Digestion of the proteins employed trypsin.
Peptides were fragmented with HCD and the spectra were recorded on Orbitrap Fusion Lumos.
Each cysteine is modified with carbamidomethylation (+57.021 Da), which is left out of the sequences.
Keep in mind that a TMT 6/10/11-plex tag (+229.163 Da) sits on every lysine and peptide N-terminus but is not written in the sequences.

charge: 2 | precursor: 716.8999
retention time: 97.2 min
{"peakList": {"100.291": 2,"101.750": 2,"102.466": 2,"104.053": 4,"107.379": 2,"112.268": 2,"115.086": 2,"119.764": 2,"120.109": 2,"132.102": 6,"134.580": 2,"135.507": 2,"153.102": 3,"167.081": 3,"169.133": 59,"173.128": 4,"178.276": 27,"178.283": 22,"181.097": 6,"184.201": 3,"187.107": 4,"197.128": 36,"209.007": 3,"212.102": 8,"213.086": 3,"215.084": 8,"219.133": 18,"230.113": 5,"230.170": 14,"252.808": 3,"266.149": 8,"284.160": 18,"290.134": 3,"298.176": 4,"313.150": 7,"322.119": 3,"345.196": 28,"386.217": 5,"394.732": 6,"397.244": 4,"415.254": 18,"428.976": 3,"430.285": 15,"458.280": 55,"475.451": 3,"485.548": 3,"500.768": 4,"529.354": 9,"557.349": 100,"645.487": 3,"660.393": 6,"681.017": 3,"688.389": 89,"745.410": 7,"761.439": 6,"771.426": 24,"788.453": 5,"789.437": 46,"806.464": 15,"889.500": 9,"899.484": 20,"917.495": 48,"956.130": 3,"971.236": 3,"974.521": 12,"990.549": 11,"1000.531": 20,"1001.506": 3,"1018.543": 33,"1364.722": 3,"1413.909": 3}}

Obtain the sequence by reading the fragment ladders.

The precursor at m/z 716.8999, charge 2+, has a neutral mass of 1431.785 Da.

b ions, from the N-terminus, starting at a proton (1.007):
b1 345.196: +344.189 = D with the terminal +229.16
b2 458.280: +113.084 = L/I
b3 557.349: +99.069 = V
b4 688.389: +131.040 = M
b5 789.437: +101.048 = T
b6 917.495: +128.058 = Q
b7 1018.543: +101.048 = T
Last b ion to MH+ minus water: 396.24 = a gap, left open

These steps get as far as DLVMTQT[396.24 Da], leaving the gaps open. Mass does not tell L from I, so L stands for either.

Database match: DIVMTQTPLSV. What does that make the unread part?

396.24 Da is PLSV, whose residues add up to 396.237.
Peptide mass: 1431.785 Da (calculated).

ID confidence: 0.99
Explained peaks: 104.05 -> imm(M) | 187.11 -> y2-H2O | 212.10 -> internal TQ-H2O | 230.11 -> internal TQ | 230.17 -> intact tag | 298.18 -> internal PLS | 345.20 -> b1 | 397.24 -> y4-H2O | 415.25 -> y4 | 430.29 -> a2 | 458.28 -> b2 | 529.35 -> a3 | 557.35 -> b3 | 660.39 -> a4 | 688.39 -> b4 | 745.41 -> y7 | 761.44 -> a5 | 771.43 -> b5-H2O | 789.44 -> b5 | 889.50 -> a6 | 899.48 -> b6-H2O | 917.50 -> b6 | 990.55 -> a7 | 1000.53 -> b7-H2O | 1018.54 -> b7